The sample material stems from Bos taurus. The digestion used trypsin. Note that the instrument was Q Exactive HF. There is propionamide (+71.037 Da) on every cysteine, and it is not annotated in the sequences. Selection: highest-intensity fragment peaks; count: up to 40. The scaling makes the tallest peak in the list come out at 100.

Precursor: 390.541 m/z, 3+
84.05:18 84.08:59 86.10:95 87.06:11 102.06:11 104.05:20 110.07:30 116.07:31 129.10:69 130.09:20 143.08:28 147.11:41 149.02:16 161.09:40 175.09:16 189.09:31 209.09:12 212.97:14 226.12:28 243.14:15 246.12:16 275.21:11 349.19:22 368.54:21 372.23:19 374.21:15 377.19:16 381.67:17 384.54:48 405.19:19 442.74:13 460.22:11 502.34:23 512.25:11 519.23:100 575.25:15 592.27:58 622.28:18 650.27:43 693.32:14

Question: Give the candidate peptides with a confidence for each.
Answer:
* EGVHGGMINKK	firm, 99%

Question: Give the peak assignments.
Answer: 84.05 -> Imm-E-H2O, 84.08 -> Imm-K-NH3, 86.10 -> Imm-L/I, 87.06 -> Imm-N, 102.06 -> a1, 104.05 -> Imm-M, 110.07 -> Imm-H, 129.10 -> y1-H2O, 130.09 -> y1-NH3, 147.11 -> y1, 243.14 -> int NK, 275.21 -> y2, 372.23 -> y3-NH3, 374.21 -> y7++, 384.54 -> p-H2O+++, 405.19 -> b4-H2O, 442.74 -> y8++, 502.34 -> y4, 512.25 -> b10++, 519.23 -> b6-H2O, 650.27 -> b7-H2O

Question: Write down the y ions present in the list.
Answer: y1, y2, y4, y7 and y8.